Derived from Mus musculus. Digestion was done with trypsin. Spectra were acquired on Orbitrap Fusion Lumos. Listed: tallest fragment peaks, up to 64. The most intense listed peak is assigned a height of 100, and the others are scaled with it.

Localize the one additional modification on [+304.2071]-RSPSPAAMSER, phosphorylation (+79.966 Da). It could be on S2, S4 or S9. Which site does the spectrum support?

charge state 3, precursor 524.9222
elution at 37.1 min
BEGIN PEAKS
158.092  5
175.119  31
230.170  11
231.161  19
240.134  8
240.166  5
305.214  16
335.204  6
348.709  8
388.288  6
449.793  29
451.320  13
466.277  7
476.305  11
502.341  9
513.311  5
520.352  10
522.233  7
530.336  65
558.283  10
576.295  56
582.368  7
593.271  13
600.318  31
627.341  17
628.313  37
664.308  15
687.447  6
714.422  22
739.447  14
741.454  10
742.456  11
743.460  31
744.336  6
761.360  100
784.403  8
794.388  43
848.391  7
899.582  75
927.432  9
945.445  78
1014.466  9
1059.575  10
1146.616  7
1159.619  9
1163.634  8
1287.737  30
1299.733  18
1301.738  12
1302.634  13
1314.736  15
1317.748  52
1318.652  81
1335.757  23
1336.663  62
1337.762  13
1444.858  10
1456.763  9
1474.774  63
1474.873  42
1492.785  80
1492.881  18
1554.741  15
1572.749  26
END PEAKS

With the modification on S2 there is a fit to b2 at 628.313, y8 at 848.391 and y9 at 945.445; with it on S4 there is not. Ion evidence (b2 at 628.313, y7 at 761.360 and y9 at 945.445) fits S2, not S9. It sits on S2: [+304.2071]-RS[+79.9663]PSPAAMSER.

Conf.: 99%
Peak assignments: 175.119 is y1 | 522.233 is y4 | 593.271 is y5 | 664.308 is y6 | 761.360 is y7 | 848.391 is y8 | 945.445 is y9 | 231.161 is b1++ | 628.313 is b2 | 158.092 is y1-NH3 | 744.336 is y7-NH3 | 927.432 is y9-H2O | 1014.466 is y10-H3PO4 | 530.336 is b2-H3PO4 | 714.422 is b4-H3PO4 | 794.388 is b4-H2O | 600.318 is a2 | 1572.749 is p | 240.134 is int PAA | 305.214 is intact tag